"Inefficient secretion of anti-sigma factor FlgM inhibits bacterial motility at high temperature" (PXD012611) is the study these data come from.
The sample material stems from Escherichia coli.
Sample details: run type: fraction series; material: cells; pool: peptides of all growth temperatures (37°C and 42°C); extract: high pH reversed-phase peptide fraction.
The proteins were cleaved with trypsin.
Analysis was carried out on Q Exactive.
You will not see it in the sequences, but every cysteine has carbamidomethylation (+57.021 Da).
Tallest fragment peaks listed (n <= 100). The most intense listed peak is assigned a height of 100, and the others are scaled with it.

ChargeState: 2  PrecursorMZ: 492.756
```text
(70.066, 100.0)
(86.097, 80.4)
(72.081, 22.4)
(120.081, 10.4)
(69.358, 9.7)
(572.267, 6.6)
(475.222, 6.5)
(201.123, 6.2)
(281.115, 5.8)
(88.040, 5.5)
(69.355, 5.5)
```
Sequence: EVLAPPPFD
Match confidence: 0.90
Mods: none
Molecular formula: C47H69N9O14
Bond coverage: 3 of 8
Protein match: DNA translocase FtsK (ftsK, P46889)
Protein positions: 1321-1329
Organism: Escherichia coli
Order not fixed by the main ion series: E1-A4, F8-D9
Fragment annotation: 281.115 (y2); 475.222 (y4); 572.267 (y5); 201.123 (a2); 70.066 (P immonium); 72.081 (V immonium); 86.097 (L/I immonium); 88.040 (D immonium); 120.081 (F immonium)